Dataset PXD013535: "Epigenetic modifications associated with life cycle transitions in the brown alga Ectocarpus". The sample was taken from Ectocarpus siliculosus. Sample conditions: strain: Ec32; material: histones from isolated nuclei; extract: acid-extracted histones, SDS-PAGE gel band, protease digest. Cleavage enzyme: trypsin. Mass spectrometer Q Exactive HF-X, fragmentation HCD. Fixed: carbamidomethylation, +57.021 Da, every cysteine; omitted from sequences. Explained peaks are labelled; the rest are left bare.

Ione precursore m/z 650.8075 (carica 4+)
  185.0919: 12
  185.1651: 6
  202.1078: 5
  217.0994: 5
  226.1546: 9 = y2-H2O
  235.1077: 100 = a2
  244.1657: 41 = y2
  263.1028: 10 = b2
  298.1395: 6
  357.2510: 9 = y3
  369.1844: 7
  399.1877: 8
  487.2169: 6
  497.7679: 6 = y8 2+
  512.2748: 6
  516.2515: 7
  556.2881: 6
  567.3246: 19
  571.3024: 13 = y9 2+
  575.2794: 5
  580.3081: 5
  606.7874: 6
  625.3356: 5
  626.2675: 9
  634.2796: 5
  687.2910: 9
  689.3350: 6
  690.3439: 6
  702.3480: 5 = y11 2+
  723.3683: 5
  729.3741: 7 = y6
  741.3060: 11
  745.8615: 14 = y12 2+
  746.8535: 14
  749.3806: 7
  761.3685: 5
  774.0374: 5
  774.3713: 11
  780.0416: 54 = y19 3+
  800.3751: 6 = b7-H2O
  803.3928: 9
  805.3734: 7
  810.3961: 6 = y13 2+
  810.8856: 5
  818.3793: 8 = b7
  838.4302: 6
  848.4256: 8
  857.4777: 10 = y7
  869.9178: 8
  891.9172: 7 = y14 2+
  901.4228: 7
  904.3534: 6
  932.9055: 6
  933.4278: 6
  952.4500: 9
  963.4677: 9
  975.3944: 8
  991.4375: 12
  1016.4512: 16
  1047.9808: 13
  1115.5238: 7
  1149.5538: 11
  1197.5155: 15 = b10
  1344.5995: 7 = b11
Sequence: DFGDRVQYESFDFHKEQDLPK
Conf.: secure, 99%
Modifications: none
Elemental formula: C117H166N30O38
Theoretical neutral mass: 2599.1979 Da
Share of listed intensity explained: 48%
Bonds covered: 12 of 20
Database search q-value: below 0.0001
Protein: N/a (Esi_0078_0085, D8LT11)
Residues: 828-848
Protein's organism: Ectocarpus siliculosus
Measured neutral mass: 2599.201 Da